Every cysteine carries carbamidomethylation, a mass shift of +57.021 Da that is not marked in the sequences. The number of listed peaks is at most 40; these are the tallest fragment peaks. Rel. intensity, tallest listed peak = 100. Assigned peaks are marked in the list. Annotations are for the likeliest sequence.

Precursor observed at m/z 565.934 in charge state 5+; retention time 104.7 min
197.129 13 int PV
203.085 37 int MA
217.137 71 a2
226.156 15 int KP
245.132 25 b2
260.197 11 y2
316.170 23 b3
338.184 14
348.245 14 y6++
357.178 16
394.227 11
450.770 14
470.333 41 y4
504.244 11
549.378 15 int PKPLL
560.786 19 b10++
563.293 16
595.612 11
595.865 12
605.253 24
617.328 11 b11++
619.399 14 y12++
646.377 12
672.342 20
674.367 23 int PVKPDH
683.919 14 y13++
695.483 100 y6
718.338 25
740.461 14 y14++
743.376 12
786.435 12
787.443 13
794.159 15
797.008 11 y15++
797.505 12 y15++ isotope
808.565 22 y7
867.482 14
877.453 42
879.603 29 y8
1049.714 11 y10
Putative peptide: LMAMPVKPDHILIETSGLALPKPLLK
Match confidence: 0.99
Chemical formula: C131H225N31O33S2 | Bonds covered: 13 of 25 | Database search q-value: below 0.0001 | Protein match: Cobalamin biosynthesis protein CobW (Pden_2531, A1B524) | Position in protein: 89-114 | Species: Paracoccus denitrificans | Precursor neutral mass: 2824.634 Da

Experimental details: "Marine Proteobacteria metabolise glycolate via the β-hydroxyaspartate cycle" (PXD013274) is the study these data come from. Organism: Paracoccus denitrificans PD1222. Recorded for this sample: strain: PD1222; material: cells; time: mid-exponential phase; extract: SDS lysate, tryptic peptides (SP3). Digestion protease: trypsin. Instrument of acquisition: Q Exactive.